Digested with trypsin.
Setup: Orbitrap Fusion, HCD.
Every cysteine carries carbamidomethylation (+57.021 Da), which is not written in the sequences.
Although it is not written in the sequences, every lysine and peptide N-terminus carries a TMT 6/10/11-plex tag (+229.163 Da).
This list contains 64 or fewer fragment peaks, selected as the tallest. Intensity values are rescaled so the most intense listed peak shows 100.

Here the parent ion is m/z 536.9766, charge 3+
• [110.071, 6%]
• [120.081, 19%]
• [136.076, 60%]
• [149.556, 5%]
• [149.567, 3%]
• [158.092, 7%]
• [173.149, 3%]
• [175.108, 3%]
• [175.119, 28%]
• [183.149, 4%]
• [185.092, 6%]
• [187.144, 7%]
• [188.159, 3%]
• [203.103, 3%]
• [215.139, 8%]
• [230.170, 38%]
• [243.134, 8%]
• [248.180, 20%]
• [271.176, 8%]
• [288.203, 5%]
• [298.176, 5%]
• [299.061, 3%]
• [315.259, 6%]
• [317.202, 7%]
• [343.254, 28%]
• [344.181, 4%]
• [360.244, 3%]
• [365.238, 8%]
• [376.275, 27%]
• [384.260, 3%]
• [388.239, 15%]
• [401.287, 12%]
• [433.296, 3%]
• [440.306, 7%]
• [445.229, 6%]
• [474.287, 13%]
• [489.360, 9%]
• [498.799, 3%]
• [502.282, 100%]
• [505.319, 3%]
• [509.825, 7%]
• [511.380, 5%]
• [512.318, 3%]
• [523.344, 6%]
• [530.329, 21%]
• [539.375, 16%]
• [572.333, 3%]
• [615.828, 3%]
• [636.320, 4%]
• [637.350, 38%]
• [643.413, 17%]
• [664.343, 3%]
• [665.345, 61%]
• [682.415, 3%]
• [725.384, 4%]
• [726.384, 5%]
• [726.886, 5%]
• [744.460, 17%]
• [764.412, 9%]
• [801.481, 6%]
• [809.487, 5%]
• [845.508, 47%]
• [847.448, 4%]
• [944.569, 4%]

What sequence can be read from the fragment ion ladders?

The precursor has m/z 536.9766 and charge 3+, which gives a neutral mass of 1607.908 Da.

Beginning at water plus a proton (19.018), read the y ions from the C-terminus:
y1 175.119: +156.101 = R
y2 288.203: +113.084 = L/I
y3 401.287: +113.084 = L/I
y4 530.329: +129.042 = E
y5 643.413: +113.084 = L/I
y6 744.460: +101.047 = T
y7 845.508: +101.048 = T
y8 944.569: +99.061 = V
From the last y ion to the whole peptide (MH+): 664.35 = residues not identified by this step

From the N-terminus, the b series, with one proton (1.007) as its origin:
b1 317.202: +316.195 = S with the terminal +229.16
b2 388.239: +71.037 = A
b3 502.282: +114.043 = N
b4 665.345: +163.063 = Y
b5 764.412: +99.067 = V

Result: SANYVTTLEILR, 1607.909 Da (calculated). The ladders do not distinguish L from I.

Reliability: secure
Ions assigned:
Imm-Y	136.076
y1-NH3	158.092
internal-TT-CO	175.108
y1	175.119
internal-TT-H2O	185.092
internal-TL-CO	187.144
internal-TT	203.103
internal-TL	215.139
whole tag	230.170
internal-LE	243.134
y2-NH3	271.176
y2	288.203
b1	317.202
internal-TLE	344.181
a2	360.244
y3-NH3	384.260
b2	388.239
y3	401.287
internal-TTLE	445.229
a3	474.287
b3	502.282
y4-H2O	512.318
y4	530.329
a4	637.350
y5	643.413
b4	665.345
y6	744.460
b5	764.412
y7	845.508
b6-H2O	847.448
y8	944.569